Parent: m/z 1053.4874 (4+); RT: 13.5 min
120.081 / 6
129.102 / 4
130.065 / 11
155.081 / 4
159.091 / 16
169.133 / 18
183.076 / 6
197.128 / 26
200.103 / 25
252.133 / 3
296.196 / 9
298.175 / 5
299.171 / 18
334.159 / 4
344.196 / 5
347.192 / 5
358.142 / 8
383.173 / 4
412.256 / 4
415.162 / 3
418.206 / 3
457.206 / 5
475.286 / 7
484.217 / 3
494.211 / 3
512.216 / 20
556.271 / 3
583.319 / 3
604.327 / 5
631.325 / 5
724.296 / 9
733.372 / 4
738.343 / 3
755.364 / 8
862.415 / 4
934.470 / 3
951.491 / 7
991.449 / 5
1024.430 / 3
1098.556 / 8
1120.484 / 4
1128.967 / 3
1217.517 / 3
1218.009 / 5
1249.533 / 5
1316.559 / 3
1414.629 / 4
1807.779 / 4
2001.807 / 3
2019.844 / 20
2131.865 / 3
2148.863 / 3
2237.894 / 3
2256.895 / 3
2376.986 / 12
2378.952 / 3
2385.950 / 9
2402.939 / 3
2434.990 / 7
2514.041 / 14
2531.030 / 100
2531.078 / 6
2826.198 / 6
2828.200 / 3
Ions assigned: {"y3 +AEK": 347.19, "y4 +K": 475.29, "y5 +E": 604.33, "y6 +E": 733.37, "y7 +E": 862.42, "y8 +E": 991.45, "y9 +E": 1120.48, "y10 +E": 1249.53, "y15": 1807.78, "y17 +PD": 2019.84, "y18 +E": 2148.86, "y20 +PM": 2376.99, "y21(2+) +G": 1217.52, "y22 +P": 2531.08, "b2 +AQ": 200.10, "b3 +V": 299.17, "b4 +L": 412.26, "b6 +GN": 583.32, "b8 +GD": 755.36, "b10 +PV": 951.49, "b11 +F": 1098.56, "y1-H2O": 129.10, "y17-H2O": 2001.81, "y18-NH3": 2131.87, "y22-NH3": 2514.04, "b2-NH3": 183.08, "b8-NH3": 738.34, "b10-NH3": 934.47, "internal PG": 155.08, "internal PV-CO": 169.13, "internal PV": 197.13, "internal PGP": 252.13, "internal PVV": 296.20, "internal TPV": 298.18, "internal PVF": 344.20, "internal PME": 358.14, "internal PGPM": 383.17, "internal GPME": 415.16, "internal PGPME": 512.22, "internal PVFWT": 631.33, "imm(F)": 120.08, "imm(W)": 159.09, "y21(2+) iso1": 1218.01}
Candidate: AQVLGNGDPVFWTPVVPGPMEPDGKDEEEEEEEEKAEK (confidence 99%)
Theoretical neutral mass: 4209.9212 Da
Mass error: -0.2 ppm
Explained intensity: 64%
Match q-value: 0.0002
Observed mass: 4209.920 Da
Stretches of unproven order: A1-Q2, G5-N6, G7-D8, P9-V10, W12-V16, P19-M20, P22-D23, G24-E28, A36-K38

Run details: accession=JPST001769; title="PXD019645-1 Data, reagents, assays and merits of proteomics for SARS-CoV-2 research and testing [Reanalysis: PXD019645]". Proteins were subjected to digestion with trypsin. The instrument in this experiment was Orbitrap Fusion Lumos.